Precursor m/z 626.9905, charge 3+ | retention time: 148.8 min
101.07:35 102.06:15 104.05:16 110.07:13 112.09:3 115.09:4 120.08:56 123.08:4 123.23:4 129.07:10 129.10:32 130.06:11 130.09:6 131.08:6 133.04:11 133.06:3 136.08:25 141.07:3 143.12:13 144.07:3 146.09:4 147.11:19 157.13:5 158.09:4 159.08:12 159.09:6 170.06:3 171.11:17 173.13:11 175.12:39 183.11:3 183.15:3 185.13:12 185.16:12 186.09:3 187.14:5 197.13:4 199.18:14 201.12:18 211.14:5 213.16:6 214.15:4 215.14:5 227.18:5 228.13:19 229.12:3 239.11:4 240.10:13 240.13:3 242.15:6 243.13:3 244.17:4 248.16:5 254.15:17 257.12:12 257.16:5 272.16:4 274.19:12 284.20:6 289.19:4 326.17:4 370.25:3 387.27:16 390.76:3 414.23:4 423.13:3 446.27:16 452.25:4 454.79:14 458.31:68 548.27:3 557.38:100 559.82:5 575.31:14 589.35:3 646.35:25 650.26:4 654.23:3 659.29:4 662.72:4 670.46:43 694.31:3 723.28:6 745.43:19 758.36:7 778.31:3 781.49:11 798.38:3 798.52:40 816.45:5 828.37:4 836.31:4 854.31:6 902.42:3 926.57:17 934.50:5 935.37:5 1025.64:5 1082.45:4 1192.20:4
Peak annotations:
y1 +R 175.12
y2 +V 274.19
y3 +L 387.27
y4 +A 458.31
y5 +V 557.38
y6 +L 670.46
y7 +Q 798.52
y8 +Q 926.57
y9 +V 1025.64
b2 +GT 159.08
b3 +L 272.16
b7 723.28
y1-NH3 158.09
y2-NH3 257.16
y3-NH3 370.25
y7-NH3 781.49
b2-H2O 141.07
b3-H2O 254.15
b8-H2O 836.31
a2 131.08
a3 244.17
internal-VA-CO 143.12
internal-AL-CO 157.13
internal-VA 171.11
internal-AL 185.13
internal-LV-CO 185.16
internal-TL-CO 187.14
internal-TL-H2O 197.13
internal-LV 213.16
internal-QL-CO 214.15
internal-TL 215.14
internal-VQ 228.13
internal-QL 242.15
internal-QQ 257.12
internal-LVA 284.20
internal-SM(+15.99)GM 423.13
Imm-Q 101.07
Imm-M 104.05
Imm-R-NH3 112.09
Imm-C(cam) 133.04
Interpretation: GTLC(+57.02)SM(+15.99)GMVQQLVALVR
Probability correct: 70%
Also possible: GTLC(+57.02)SMGM(+15.99)VQQLVALVR (confidence 25%)
The fragments leave the site open.
Organism: Homo sapiens; Precursor neutral mass: 1877.950 Da

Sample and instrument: The specimen is from Homo sapiens. Recorded for this sample: strain: primary erythroid progenitor (CFU-E) cells; material: whole cell lysate; clinical group: healthy donor; treatment: unstimulated, growth factor deprived; method: label-free LC-MS/MS, Q Exactive. Protein digestion was performed with trypsin. Fragmentation technique: HCD.